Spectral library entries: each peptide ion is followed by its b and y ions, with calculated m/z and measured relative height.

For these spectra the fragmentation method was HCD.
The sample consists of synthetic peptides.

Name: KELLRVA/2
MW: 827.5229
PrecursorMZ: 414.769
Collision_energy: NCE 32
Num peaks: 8
189.123 1 y2
258.145 3 b2
320.711 2 b5 2+
345.224 5 y3
371.229 3 b3
458.309 18 y4
571.393 69 y5
700.435 100 y6

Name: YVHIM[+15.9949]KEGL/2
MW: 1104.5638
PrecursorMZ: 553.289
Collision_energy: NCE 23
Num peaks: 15
189.123 4 y2
263.139 7 b2
400.198 20 b3
422.223 100 y7 2+
446.261 4 y4
459.231 9 b7 2+
471.758 8 y8 2+
487.742 8 b8 2+
513.282 7 b4
593.296 11 y5
660.317 2 b5
706.380 17 y6
788.412 3 b6
843.439 19 y7
917.455 3 b7

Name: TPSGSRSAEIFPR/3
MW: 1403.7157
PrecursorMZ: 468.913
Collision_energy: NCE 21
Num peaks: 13
199.108 16 b2
272.172 2 y2
286.140 1 b3
372.685 1 b8 2+
419.240 4 y3
437.207 2 b9 2+
493.749 1 b10 2+
531.788 2 y9 2+
532.324 2 y4
560.299 16 y10 2+
603.815 100 y11 2+
652.341 22 y12 2+
661.367 2 y5

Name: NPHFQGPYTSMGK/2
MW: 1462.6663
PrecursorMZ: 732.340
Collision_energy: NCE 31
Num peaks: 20
147.113 7 y1
204.134 21 y2
212.103 2 b2
335.175 10 y3
349.162 8 b3
422.207 11 y4
496.230 3 b4
523.254 8 y5
558.263 2 y10 2+
624.289 3 b5
626.793 100 y11 2+
675.319 11 y12 2+
681.310 2 b6
783.371 7 y7
840.392 26 y8
941.426 2 b8
968.451 16 y9
1115.519 32 y10
1129.506 1 b10
1252.578 7 y11

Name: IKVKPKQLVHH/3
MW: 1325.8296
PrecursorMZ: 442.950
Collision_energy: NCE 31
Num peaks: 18
156.077 100 y1
242.186 12 b2
293.136 12 y2
341.255 7 b3
347.752 2 b6 2+
381.224 3 y6 2+
392.204 6 y3
411.782 2 b7 2+
429.751 34 y7 2+
493.798 23 y8 2+
505.288 10 y4
543.333 51 y9 2+
586.387 9 b10 2+
607.380 55 y10 2+
633.347 7 y5
761.442 4 y6
858.494 45 y7
1034.708 3 b9

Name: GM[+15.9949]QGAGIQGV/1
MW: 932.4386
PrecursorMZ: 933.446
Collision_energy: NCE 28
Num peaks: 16
118.086 2 y1
205.064 7 b2
303.166 43 y3
333.123 23 b3
390.144 16 b4
416.250 6 y4
461.181 36 b5
473.272 12 y5
518.203 34 b6
544.309 14 y6
601.330 28 y7
631.287 100 b7
729.389 31 y8
759.345 52 b8
816.367 15 b9
876.424 2 y9

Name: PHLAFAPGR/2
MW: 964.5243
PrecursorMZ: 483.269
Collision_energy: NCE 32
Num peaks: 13
175.119 13 y1
235.119 100 b2
329.193 7 y3
348.203 11 b3
400.230 9 y4
419.240 3 b4
434.743 35 y8 2+
547.299 22 y5
566.309 1 b5
618.336 70 y6
637.346 1 b6
731.420 79 y7
868.479 6 y8